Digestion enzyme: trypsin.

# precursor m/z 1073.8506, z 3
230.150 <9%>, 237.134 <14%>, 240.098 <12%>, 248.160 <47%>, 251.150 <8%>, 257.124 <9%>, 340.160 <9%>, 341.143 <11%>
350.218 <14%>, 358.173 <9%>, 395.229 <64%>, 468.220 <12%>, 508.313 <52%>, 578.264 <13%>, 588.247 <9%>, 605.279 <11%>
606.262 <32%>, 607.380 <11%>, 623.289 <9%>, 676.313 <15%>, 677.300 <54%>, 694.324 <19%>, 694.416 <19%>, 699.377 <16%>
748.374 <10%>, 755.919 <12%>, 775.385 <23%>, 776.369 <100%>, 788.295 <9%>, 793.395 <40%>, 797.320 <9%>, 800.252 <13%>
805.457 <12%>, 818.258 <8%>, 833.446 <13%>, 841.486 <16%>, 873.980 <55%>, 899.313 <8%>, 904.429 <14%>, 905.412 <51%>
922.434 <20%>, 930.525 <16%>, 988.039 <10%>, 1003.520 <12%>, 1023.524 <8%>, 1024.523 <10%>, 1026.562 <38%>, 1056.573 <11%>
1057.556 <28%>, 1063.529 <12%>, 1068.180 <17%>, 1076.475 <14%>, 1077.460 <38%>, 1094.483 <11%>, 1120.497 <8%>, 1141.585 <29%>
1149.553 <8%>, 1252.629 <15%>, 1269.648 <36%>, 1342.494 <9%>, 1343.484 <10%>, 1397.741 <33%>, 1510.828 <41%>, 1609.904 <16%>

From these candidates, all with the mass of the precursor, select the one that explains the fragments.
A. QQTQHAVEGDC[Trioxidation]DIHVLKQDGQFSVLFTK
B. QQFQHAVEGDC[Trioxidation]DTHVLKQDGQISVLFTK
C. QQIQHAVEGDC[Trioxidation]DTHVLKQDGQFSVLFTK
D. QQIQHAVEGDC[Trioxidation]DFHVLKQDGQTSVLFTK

Answer: A
The counts of b and y ions that match are 27 for A, 6 for B, 17 for C and 7 for D.

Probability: 90%
Fragment annotation:
ion	m/z
y2-H2O+	230.150
internal HV	237.134
b2-NH3+	240.098
y2+	248.160
internal IH	251.150
b2+	257.124
b3-H2O+	340.160
b3-NH3+	341.143
internal IHV	350.218
b3+	358.173
y3+	395.229
b4-H2O+	468.220
y4+	508.313
b5-H2O+	605.279
b5-NH3+	606.262
y5+	607.380
b5+	623.289
b6-H2O+	676.313
b6-NH3+	677.300
b6+	694.324
y6+	694.416
y12++	699.377
y13++	755.919
b7-H2O+	775.385
b7-NH3+	776.369
b7+	793.395
b14-NH3++	797.320
y14++	805.457
y7+	841.486
y15++	873.980
b8-H2O+	904.429
b8-NH3+	905.412
b8+	922.434
y16++	930.525
y17++	988.039
y9+	1026.562
y18++	1063.529
precursor-NH3+++	1068.180
b10-H2O+	1076.475
b10-NH3+	1077.460
b10+	1094.483
y10+	1141.585
y20++	1149.553
y11-NH3+	1252.629
y11+	1269.648
b12-H2O+	1342.494
b12-NH3+	1343.484
y12+	1397.741
y13+	1510.828
y14+	1609.904